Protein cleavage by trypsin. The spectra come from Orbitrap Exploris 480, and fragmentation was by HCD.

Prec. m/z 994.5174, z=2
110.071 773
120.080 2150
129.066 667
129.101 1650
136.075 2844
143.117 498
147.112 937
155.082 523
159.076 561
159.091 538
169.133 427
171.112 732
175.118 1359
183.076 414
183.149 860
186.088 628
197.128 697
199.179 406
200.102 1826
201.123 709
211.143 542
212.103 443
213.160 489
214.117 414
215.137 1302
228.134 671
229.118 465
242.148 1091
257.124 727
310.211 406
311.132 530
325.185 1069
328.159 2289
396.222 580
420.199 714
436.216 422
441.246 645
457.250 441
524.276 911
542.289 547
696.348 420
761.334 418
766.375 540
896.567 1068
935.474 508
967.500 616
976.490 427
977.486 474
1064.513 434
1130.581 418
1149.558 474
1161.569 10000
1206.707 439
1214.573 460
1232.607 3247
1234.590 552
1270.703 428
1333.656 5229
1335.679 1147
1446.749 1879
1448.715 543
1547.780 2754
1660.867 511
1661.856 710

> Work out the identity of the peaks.
175.118 is y1; 420.199 is y4; 935.474 is y9; 1064.513 is y10; 1161.569 is y11; 1232.607 is y12; 1333.656 is y13; 1446.749 is y14; 1547.780 is y15; 1660.867 is y16; 200.102 is b2; 328.159 is b3; 441.246 is b4; 542.289 is b5; 183.076 is b2-NH3; 311.132 is b3-NH3; 524.276 is b5-H2O; 197.128 is int LT-H2O; 213.160 is int LV; 214.117 is int VGG; 215.137 is int LT; 242.148 is int QL; 257.124 is int QQ; 1661.856 is y16 13C

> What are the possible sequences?
1. AQQLTLTAPEMTALVGGMR (confidence 99%)

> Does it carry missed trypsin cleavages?
Missed sites: 0.